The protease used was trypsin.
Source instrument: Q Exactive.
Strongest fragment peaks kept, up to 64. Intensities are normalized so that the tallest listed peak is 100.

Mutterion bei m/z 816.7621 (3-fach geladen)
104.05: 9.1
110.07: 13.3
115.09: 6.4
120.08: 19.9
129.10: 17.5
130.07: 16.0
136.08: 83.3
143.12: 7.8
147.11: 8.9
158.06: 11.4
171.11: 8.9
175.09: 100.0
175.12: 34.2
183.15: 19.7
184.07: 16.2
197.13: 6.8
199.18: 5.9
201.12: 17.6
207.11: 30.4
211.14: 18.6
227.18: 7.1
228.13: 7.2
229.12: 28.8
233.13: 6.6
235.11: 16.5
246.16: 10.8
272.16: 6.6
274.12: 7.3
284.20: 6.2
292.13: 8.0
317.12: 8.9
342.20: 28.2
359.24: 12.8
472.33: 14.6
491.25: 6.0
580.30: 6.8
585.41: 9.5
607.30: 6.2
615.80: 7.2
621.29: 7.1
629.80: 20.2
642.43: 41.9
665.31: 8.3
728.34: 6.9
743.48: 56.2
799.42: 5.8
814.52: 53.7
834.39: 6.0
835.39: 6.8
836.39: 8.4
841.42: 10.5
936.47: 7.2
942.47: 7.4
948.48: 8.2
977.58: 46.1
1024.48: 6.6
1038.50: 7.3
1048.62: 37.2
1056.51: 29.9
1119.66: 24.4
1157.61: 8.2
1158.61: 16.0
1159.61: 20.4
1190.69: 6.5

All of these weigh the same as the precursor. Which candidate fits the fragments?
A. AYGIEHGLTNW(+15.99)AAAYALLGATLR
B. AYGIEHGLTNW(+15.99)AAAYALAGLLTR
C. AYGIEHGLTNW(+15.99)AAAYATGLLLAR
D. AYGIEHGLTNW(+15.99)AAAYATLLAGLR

The answer is C.

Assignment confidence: highly likely
Identified fragments: y1 175.12, y2 246.16, y3 359.24, y4 472.33, y5 585.41, y6 642.43, y7 743.48, y8 814.52, y9 977.58, y10 1048.62, y11 1119.66, y12 1190.69, b2 235.11, b3 292.13, b7 728.34, b8 841.42, b9 942.47, b10 1056.51, b11^2 629.80, b12^2 665.31, b3-18 274.12, b10-18 1038.50, b11-17^2 621.29, a2 207.11, GI-28 internal 143.12, GI internal 171.11, LL-28 internal 199.18, LL internal 227.18, GLT internal 272.16, GLL internal 284.20, NW(+15.99) internal 317.12, imm H 110.07, imm Y 136.08